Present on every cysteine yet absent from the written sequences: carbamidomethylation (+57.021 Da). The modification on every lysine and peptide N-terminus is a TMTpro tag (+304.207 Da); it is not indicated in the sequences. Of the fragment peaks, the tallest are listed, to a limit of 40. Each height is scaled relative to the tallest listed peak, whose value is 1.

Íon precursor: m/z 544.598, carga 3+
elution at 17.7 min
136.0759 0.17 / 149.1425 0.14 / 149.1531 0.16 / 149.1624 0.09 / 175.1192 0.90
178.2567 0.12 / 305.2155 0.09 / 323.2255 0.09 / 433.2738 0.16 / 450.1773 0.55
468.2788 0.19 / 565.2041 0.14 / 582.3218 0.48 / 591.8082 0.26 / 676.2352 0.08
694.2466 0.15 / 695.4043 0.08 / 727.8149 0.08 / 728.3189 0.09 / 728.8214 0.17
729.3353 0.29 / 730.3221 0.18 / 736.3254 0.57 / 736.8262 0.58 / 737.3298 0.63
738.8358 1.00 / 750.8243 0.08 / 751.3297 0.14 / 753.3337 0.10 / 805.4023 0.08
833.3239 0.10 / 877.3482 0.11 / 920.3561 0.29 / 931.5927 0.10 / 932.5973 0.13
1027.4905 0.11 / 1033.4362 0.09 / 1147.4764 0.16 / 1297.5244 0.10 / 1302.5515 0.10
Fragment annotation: 175.1192 = y1, 450.1773 = y3, 565.2041 = y4, 694.2466 = y5, 468.2788 = b1, 582.3218 = b2, 695.4043 = b3, 591.8082 = b7 2+, 729.3353 = b9 2+, 676.2352 = y5-H2O, 833.3239 = y6-NH3, 920.3561 = y7-NH3, 1033.4362 = y8-NH3, 1147.4764 = y9-NH3, 136.0759 = imm(Y), 305.2155 = intact tag
Top hit: YNISREDCDR (confidence 0.99)
Modified residues: only the fixed ones
Formula: C60[13C]7H107N19[15N]2O24S
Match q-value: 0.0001
Precursor neutral mass: 1630.772 Da
Residues whose order the peaks leave open: S4-R5, C8-D9

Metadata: The sample derives from Mus musculus. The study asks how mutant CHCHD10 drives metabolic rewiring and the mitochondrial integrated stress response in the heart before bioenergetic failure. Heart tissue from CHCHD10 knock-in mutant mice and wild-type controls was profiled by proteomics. Experimental condition: material: heart. The protease here was trypsin. Fragmentation: HCD; instrument: Orbitrap Fusion Lumos.